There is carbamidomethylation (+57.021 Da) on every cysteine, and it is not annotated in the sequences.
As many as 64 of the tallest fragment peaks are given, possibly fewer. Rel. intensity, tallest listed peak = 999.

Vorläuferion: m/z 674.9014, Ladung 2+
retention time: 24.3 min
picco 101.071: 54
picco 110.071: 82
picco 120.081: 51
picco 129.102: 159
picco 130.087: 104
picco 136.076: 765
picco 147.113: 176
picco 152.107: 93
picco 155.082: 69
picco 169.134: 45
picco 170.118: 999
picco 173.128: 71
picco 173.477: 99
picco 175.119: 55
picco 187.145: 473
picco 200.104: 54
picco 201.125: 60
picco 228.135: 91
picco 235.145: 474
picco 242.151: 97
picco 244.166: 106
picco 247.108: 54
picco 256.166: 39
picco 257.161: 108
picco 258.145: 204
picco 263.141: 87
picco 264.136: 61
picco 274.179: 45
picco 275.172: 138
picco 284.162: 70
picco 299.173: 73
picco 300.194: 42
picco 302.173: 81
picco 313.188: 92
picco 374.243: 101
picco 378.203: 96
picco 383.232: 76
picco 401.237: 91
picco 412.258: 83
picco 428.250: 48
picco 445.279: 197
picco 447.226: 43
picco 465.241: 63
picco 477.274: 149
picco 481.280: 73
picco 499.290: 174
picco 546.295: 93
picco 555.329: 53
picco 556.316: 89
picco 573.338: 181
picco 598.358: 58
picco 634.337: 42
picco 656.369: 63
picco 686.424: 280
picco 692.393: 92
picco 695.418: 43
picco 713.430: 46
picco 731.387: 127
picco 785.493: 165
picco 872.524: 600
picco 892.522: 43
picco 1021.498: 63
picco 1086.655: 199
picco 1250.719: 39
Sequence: VYK[+86.0368]SVIQAVQK, 90%
Chemical formula: C62H105N15O18
Theoretical neutral mass: 1347.7762 Da
Precursor mass error: +8.9 ppm
Matched intensity: 59%
Backbone bonds with an ion: 9 of 10
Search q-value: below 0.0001
Source protein: Reticulon-3 (Rtn3, Q9ES97)
Position in protein: 827-837
Observed mass: 1347.788 Da
Order taken from the database: V1-Y2
Fragment assignments: 136.076 [imm(Y)] | 872.524 [y8] | 235.145 [a2] | 686.424 [y6] | 258.145 [y2-NH3] | 1086.655 [y9] | 445.279 [y4] | 573.338 [y5] | 147.113 [y1] | 785.493 [y7] | 129.102 [y1-H2O] | 477.274 [b3] | 275.172 [y2] | 257.161 [y2-H2O] | 130.087 [y1-NH3] | 374.243 [y3] | 242.151 [internal-IQ] | 378.203 [internal-YK[+86.0368]] | 546.295 [b4-H2O] | 313.188 [internal-IQA] | 228.135 [internal-VQ] | 556.316 [y5-NH3] | 263.141 [b2] | 412.258 [internal-VIQA] | 302.173 [internal-K[+86.0368]S] | 299.173 [internal-QAV] | 284.162 [internal-K[+86.0368]S-H2O] | 200.104 [internal-QA] | 101.071 [imm(Q)] | 428.250 [y4-NH3] | 274.179 [internal-K[+86.0368]S-CO] | 300.194 [internal-SVI]

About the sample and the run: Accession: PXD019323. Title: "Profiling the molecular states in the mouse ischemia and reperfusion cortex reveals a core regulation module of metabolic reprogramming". The sample was obtained from Mus musculus. Protease for the digest: trypsin. The mass spectrometer used was Q Exactive Plus, with HCD as the fragmentation method.